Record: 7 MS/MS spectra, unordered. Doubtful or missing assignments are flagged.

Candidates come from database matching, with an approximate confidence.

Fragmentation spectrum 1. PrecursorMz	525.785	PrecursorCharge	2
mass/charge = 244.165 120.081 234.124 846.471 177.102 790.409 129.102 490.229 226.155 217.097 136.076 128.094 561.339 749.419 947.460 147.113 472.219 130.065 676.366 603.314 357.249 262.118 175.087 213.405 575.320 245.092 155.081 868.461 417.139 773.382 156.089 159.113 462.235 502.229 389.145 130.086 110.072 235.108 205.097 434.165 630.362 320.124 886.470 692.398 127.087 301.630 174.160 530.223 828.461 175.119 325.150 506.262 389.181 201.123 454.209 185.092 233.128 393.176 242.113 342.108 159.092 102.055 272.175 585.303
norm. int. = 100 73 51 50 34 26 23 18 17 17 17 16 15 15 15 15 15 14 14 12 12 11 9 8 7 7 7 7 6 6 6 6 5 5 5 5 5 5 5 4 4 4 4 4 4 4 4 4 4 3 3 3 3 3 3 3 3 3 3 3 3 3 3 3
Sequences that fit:
1. GFPGSTFIPK | 99%
Fragment ions: y1 147.113; y2 244.165; y3 357.249; y6 692.398; y7 749.419; y8 846.471; b2 205.097; y1-H2O 129.102; y1-NH3 130.086; y2-H2O 226.155; y8-H2O 828.461; a2 177.102; int(PG-CO) 127.087; int(PG) 155.081; int(PGS) 242.113; int(FPGS) 389.181; int(GSTF) 393.176; int(PGSTF) 490.229; int(PGSTFI) 603.314; F immonium 120.081

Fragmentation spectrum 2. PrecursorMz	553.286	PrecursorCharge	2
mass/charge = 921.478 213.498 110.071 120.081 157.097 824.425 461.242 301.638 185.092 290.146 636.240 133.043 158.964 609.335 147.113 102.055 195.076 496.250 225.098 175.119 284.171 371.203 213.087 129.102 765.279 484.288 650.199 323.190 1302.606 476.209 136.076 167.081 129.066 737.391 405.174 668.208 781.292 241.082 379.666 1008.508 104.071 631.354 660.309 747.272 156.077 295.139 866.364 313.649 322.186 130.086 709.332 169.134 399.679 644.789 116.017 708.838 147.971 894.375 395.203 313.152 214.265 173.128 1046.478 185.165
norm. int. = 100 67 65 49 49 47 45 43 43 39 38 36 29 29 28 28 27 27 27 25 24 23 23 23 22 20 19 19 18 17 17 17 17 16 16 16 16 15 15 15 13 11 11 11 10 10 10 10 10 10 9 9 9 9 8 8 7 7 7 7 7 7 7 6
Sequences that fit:
1. PSPSQITGYR | 99%
Fragment ions: y1 175.119; y3 395.203; y4 496.250; y5 609.335; y6 737.391; y7 824.425; y8 921.478; y8^2 461.242; y9 1008.508; b2 185.092; b2-H2O 167.081; a2 157.097; int(PSQ-H2O) 295.139; int(PSQ) 313.152; Y immonium 136.076

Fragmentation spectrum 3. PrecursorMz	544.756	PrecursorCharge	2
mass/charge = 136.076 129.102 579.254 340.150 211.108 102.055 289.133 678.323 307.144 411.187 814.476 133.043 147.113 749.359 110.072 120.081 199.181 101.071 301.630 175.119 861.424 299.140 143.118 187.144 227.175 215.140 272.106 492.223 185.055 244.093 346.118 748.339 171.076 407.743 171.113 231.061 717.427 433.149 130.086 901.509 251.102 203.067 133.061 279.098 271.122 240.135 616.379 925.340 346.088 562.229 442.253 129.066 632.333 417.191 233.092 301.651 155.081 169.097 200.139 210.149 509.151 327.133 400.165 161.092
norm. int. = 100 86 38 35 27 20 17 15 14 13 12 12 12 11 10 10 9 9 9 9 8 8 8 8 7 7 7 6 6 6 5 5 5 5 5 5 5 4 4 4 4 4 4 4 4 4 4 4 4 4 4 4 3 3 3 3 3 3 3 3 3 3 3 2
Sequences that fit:
1. LN[Ammonia-loss]EAVSGQC[Carbamidomethyl]K | 75%
Fragment ions: y1 147.113; y2 307.144; y4 492.223; y5 579.254; y6 678.323; y7 749.359; b2 211.108; b3 340.150; b4 411.187; y1-H2O 129.102; y1-NH3 130.086; y2-H2O 289.133; y3-H2O 417.191; y5-NH3 562.229; int(GQC[Carbamidomethyl]) 346.118; int(SGQC[Carbamidomethyl]) 433.149; Q immonium 101.071; E immonium 102.055; C(cam) immonium 133.043

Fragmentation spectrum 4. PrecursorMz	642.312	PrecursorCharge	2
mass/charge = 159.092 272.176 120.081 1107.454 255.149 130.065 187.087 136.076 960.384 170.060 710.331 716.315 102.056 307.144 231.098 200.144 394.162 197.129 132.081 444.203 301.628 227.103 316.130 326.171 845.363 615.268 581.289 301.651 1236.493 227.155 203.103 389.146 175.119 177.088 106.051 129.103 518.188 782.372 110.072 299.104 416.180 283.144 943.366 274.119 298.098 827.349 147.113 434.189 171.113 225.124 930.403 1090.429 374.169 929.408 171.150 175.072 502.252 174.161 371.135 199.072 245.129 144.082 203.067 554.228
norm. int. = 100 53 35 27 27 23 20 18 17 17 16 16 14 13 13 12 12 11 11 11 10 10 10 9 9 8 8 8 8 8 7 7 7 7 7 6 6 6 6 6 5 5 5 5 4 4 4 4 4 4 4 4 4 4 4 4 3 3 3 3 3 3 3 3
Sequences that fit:
1. TEYIQFPEVAS | 60%
Fragment ions: y1 106.051; y2 177.088; y5 502.252; b2 231.098; b3 394.162; b6 782.372; a2 203.103; E immonium 102.056; F immonium 120.081; Y immonium 136.076

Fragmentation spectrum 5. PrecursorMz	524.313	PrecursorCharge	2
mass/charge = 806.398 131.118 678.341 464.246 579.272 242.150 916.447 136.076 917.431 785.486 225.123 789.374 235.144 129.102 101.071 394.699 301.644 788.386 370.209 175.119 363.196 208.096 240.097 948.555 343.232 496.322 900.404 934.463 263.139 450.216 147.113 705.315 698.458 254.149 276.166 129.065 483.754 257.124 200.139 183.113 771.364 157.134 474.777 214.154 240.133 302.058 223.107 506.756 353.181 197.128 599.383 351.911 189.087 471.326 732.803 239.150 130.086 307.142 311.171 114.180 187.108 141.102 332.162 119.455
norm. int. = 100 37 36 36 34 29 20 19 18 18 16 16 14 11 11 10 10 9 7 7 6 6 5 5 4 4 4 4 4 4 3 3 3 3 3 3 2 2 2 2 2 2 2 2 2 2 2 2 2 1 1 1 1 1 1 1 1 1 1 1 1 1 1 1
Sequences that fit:
1. VYSVQKPVK | 90%
Fragment ions: y1 147.113; y3 343.232; y4 471.326; y5 599.383; y6 698.458; y7 785.486; y8 948.555; y8^2 474.777; b2 263.139; y1-H2O 129.102; y1-NH3 130.086; b3-H2O 332.162; a2 235.144; Q immonium 101.071; Y immonium 136.076

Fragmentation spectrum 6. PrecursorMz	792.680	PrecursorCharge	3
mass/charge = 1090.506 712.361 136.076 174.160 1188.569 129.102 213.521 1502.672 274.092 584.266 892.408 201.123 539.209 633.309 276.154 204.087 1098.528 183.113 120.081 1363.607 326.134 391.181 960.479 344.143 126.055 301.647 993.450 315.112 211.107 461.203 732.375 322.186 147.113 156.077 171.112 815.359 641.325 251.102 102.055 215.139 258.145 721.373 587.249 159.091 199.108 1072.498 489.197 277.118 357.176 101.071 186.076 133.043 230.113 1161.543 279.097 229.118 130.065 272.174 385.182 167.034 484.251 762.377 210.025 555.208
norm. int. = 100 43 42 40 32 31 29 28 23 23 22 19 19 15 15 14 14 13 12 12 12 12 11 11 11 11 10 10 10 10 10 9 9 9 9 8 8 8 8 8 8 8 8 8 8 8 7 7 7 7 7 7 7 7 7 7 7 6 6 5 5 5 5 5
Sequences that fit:
1. EVDYFETQN[Deamidated]SAPTC[Carbamidomethyl]VEIDEK as its M+1 isotope | 85%
Fragment ions: y1 147.113; y2 276.154; y3 391.181; y5 633.309; y6 732.375; y7 892.408; y8 993.450; y9 1090.506; y10 1161.543; y12 1363.607; b2 229.118; b3 344.143; y1-H2O 129.102; y2-H2O 258.145; y9-H2O 1072.498; b2-H2O 211.107; b3-H2O 326.134; b4-H2O 489.197; a1 102.055; a2 201.123; int(SAPT) 357.176; int(DYFE) 555.208; int(PTC[Carbamidomethyl]VE) 587.249; Q immonium 101.071; F immonium 120.081; C(cam) immonium 133.043; Y immonium 136.076

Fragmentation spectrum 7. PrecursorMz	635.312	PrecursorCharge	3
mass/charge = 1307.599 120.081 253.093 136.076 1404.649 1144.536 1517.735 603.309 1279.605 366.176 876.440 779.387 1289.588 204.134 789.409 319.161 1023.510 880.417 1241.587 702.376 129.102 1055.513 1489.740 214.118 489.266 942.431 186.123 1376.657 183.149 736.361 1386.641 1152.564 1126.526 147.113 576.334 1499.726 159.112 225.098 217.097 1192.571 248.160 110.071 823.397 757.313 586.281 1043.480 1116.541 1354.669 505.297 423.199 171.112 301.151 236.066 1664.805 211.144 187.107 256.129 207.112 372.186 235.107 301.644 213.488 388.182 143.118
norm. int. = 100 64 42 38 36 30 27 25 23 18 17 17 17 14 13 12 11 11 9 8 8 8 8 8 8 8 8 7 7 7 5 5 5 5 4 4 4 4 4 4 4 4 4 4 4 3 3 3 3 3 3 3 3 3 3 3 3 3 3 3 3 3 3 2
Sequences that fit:
1. VALTGQGAYYGSC[Carbamidomethyl]AASVTK | 90%
Fragment ions: y1 147.113; y2 248.160; y5 505.297; y6 576.334; y7 736.361; y8 823.397; y9 880.417; y10 1043.480; b2 171.112; y1-H2O 129.102; a2 143.118; Y immonium 136.076

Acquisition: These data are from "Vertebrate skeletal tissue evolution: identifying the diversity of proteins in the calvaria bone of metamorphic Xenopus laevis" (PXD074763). In terms of species, the sample is from Xenopus laevis. The protease used was trypsin. The spectra were recorded on Q Exactive HF-X. The software merged each recognised isotope cluster into one peak at charge 1.